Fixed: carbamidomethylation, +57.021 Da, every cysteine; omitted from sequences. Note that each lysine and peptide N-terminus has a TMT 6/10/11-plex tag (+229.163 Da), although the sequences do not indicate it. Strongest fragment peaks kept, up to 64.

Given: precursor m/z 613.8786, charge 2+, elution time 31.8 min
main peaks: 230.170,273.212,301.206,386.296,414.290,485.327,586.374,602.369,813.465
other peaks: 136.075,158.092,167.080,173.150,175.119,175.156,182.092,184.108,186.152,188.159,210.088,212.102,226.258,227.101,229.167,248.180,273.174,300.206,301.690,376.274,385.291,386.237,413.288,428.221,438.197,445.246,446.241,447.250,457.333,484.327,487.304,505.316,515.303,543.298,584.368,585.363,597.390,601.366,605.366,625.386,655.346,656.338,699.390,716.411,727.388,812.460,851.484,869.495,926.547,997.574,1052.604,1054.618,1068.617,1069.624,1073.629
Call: ALPNPEK, probability 0.99
Modifications: only the fixed ones
Molecular formula: C50[13C]8H97N11[15N]2O15
Calculated monoisotopic mass: 1225.7436 Da
Precursor error: -0.8 ppm
Intensity explained: 67%
Observed mass: 1225.743 Da
Fragment assignments: 184.108 (int. PN-CO); 212.102 (int. PN); 227.101 (int. PE); 230.170 (whole tag); 273.212 (a1); 301.206 (b1); 376.274 (y1); 386.296 (a2); 414.290 (b2); 438.197 (int. PNPE); 487.304 (y2-H2O); 505.316 (y2); 597.390 (a4); 602.369 (y3); 605.366 (precursor-NH3²⁺); 625.386 (b4); 699.390 (y4-NH3); 716.411 (y4); 813.465 (y5); 851.484 (b6); 926.547 (y6)

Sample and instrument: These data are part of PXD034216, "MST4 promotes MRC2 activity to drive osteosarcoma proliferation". The origin of the sample is Homo sapiens. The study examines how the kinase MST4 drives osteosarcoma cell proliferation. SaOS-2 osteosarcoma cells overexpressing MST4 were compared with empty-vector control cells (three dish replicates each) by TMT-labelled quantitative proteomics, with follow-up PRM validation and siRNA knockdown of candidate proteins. Cell pellets lysed in SDT buffer, FASP trypsin digestion, TMT 6-plex labelling, high-pH reverse-phase fractionation, nanoLC C18 separation, Orbitrap data-dependent top10 HCD acquisition in positive mode. The sample: strain: SaOS-2; material: osteosarcoma cells; tmt mix: MST4 overexpression and empty vector control, three replicates each. Protease used: trypsin. Which instrument and fragmentation? Orbitrap Fusion and HCD.